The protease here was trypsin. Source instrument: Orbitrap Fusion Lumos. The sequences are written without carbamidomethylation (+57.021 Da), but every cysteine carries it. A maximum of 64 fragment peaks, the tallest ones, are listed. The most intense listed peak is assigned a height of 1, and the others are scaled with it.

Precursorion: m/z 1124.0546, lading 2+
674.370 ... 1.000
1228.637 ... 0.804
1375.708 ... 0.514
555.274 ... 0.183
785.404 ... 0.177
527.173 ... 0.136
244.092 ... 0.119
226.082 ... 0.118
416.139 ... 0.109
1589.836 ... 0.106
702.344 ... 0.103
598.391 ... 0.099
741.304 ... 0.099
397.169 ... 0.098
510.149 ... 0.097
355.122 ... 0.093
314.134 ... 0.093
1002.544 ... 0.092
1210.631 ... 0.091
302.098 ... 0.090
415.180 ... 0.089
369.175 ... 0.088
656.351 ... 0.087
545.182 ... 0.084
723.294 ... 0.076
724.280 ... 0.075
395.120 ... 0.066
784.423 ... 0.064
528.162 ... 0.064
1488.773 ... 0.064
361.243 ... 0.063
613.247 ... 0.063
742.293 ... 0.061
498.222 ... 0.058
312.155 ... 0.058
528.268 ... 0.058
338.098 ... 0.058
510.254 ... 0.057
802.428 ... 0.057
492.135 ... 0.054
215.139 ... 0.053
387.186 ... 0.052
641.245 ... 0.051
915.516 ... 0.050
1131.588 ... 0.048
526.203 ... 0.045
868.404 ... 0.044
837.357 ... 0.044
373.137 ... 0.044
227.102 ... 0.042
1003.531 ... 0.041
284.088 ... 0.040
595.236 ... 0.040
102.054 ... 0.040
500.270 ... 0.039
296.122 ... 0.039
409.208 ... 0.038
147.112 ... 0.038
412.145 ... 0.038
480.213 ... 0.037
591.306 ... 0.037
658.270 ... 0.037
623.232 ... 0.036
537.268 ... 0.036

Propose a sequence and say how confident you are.
1. ENEGDITIFPESLQPSETLK, very strong

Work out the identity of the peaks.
[(102.054, "a1"), (147.112, "y1"), (215.139, "int. IT"), (226.082, "b2-H2O"), (227.102, "int. PE"), (244.092, "b2"), (284.088, "int. EGD-H2O"), (296.122, "int. PES-H2O"), (302.098, "int. EGD"), (314.134, "int. PES"), (355.122, "b3-H2O"), (361.243, "y3"), (373.137, "b3"), (387.186, "int. GDIT"), (412.145, "b4-H2O"), (415.180, "int. EGDI"), (416.139, "int. NEGD"), (527.173, "b5-H2O"), (528.268, "int. PSETL"), (545.182, "b5"), (555.274, "int. PESLQ"), (641.245, "b6-NH3"), (658.270, "b6"), (674.370, "y6"), (741.304, "b7-H2O"), (742.293, "b7-NH3"), (784.423, "y7-H2O"), (785.404, "y7-NH3"), (802.428, "y7"), (915.516, "y8"), (1002.544, "y9"), (1131.588, "y10"), (1210.631, "y11-H2O"), (1228.637, "y11"), (1375.708, "y12"), (1589.836, "y14")]

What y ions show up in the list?
y1, y3, y6, y7, y8, y9, y10, y11, y12 and y14.

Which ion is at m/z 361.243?
Assignment for m/z 361.243: y3, i.e. the last 3 residues (TLK), charge 1+.

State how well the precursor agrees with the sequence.
m/z (calc) = 1124.0550; error = -0.3 ppm.